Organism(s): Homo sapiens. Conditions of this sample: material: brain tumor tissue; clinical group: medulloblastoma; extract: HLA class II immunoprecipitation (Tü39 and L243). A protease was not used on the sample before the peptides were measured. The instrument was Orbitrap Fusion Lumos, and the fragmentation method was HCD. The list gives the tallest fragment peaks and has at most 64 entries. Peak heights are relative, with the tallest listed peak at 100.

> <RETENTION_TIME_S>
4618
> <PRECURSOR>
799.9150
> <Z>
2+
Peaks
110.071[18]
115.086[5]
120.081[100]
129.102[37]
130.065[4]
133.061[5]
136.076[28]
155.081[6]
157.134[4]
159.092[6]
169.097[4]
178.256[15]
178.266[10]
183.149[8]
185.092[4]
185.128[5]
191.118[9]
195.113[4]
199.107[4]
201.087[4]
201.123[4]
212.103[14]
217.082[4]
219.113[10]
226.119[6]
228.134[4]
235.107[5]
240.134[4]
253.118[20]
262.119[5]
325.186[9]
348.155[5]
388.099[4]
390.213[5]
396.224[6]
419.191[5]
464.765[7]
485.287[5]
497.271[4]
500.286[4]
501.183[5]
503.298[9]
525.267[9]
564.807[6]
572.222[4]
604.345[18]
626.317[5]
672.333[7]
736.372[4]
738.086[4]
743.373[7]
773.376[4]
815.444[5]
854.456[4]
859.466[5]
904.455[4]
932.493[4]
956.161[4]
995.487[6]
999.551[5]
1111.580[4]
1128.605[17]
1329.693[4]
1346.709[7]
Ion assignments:
y(2) +FS 253.118
y(9) 995.487
b(2) +FN 262.119
b(3) +K 390.213
b(4) +I 503.298
b(5) +T 604.345
b(7) +PN 815.444
b(8) 2+ +L 464.765
b(9) 2+ +A 500.286
b(10) +E 1128.605
b(10) 2+ 564.807
b(12) +FA 1346.709
y(2)-H2O 235.107
b(4)-H2O 485.287
b(10)-NH3 1111.580
b(12)-NH3 1329.693
int. LA-CO 157.134
int. LA 185.128
int. FA-CO 191.118
int. TP 199.107
int. AE 201.087
int. PN 212.103
int. FA 219.113
int. NL 228.134
int. PNL 325.186
int. AEF 348.155
int. PNLA 396.224
int. AEFA 419.191
int. PNLAE 525.267
int. PNLAEF 672.333
imm. F 120.081
Candidate: FNKITPNLAEFAFS
Posterior probability: 0.99
Modified residues: none | Molecular formula: C76H111N17O21 | Calculated mass: 1597.8140 Da | Intensity explained: 58% | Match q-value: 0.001 | Source protein: Alpha-1-antitrypsin (SERPINA1, P01009) | Residues: 47-60 | Species: Homo sapiens | Order not shown by the fragments: F1-N2, P6-N7, F11-A12, F13-S14